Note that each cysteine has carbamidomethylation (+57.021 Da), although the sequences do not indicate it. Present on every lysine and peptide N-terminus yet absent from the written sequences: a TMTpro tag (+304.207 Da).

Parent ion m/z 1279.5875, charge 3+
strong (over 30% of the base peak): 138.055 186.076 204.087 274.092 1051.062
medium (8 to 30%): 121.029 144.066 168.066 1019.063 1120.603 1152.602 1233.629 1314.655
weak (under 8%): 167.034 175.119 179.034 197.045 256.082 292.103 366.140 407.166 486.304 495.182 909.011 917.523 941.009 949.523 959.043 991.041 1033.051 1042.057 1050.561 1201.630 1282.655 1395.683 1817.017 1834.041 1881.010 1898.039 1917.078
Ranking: {"M(+15.99)IEN(+1938.71)GSLSFLPTLR": 0.90}
Modified residues: oxidation on M1 and an N-glycan of composition HexNAc5Hex3Fuc1NeuAc1 on N4 | Calculated monoisotopic mass: 3835.7390 Da | Mass error: +0.4 ppm | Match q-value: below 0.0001
Annotation: 204.087: HexNAc oxonium; 138.055: HexNAc fragment oxonium; 1051.062: Y1^2+; 186.076: HexNAc-H2O oxonium; 274.092: NeuAc-H2O oxonium; 168.066: HexNAc-2H2O oxonium; 144.066: HexNAc fragment oxonium; 1152.602: b8; 1233.629: Y3^2+; 1314.655: Y4^2+; 292.103: NeuAc oxonium; 366.140: HexHexNAc oxonium; 486.304: y4; 949.523: Y0^2+; 1282.655: b9-NH3; 1898.039: Y0; 1395.683: Y5^2+; 175.119: y1

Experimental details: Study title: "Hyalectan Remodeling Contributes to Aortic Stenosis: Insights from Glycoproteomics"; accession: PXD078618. Sample origin: Homo sapiens. Recorded for this sample: material: aortic valve leaflet; extract: guanidine HCl extract, glycopeptide enriched (HILIC-Z); multiplexed groups: control valve, noncalcified and calcified regions of diseased valve, pooled reference. Digested with trypsin. Mass spectrometer Orbitrap Ascend, fragmentation HCD.